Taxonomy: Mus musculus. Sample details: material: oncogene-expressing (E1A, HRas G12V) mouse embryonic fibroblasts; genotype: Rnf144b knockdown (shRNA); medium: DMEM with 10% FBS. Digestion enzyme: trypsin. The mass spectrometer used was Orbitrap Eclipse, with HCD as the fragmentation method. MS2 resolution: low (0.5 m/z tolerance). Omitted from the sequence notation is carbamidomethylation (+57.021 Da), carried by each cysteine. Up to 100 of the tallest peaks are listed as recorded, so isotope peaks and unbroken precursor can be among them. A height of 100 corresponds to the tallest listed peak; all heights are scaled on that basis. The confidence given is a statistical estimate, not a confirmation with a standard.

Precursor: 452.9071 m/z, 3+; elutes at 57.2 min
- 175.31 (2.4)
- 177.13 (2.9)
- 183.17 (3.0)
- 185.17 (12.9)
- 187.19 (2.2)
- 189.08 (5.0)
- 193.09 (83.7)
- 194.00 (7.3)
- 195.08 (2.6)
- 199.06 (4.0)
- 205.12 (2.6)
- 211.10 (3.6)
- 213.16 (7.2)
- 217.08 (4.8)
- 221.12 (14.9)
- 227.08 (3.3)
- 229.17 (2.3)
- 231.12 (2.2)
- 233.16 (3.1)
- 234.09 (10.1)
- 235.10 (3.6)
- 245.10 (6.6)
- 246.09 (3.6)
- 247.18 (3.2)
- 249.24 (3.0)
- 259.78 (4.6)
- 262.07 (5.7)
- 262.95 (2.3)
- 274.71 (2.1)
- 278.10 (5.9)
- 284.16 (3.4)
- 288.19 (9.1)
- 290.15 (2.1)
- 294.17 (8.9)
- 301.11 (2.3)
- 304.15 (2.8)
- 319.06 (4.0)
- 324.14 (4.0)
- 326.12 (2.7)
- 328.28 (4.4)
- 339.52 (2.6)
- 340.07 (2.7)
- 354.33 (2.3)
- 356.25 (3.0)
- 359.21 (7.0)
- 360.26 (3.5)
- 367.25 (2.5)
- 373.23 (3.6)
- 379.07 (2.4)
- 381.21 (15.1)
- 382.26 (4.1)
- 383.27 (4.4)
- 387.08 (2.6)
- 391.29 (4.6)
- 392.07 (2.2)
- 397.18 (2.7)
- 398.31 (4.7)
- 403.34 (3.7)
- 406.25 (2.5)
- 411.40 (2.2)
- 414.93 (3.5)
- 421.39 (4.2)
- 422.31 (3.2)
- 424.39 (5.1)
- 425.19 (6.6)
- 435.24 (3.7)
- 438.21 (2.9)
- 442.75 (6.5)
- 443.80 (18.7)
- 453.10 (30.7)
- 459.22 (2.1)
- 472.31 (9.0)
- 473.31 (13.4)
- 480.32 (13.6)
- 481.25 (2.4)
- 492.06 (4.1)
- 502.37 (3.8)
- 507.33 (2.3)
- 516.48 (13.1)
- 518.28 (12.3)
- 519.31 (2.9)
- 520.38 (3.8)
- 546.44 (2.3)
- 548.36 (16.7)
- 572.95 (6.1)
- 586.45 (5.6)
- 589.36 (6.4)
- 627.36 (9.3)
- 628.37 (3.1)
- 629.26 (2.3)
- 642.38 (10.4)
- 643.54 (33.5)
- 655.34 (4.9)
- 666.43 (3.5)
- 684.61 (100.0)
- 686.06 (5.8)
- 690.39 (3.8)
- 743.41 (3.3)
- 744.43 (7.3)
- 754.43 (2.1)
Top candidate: DPLFTQHPVFR
Match confidence: firm
Alternatives: none close
Mods: none
Molecular formula: C64H93N17O16
Monoisotopic mass: 1355.6986 Da
Mass error: +0.6 ppm
Explained intensity: 9%
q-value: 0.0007
Protein's organism: Mus musculus
Annotated peaks: 421.39 [y3]; 516.48 [y8²⁺]; 213.16 [b2]; 326.12 [b3]; 473.31 [b4]; 185.17 [a2]; 518.28 [y4 or b9²⁺]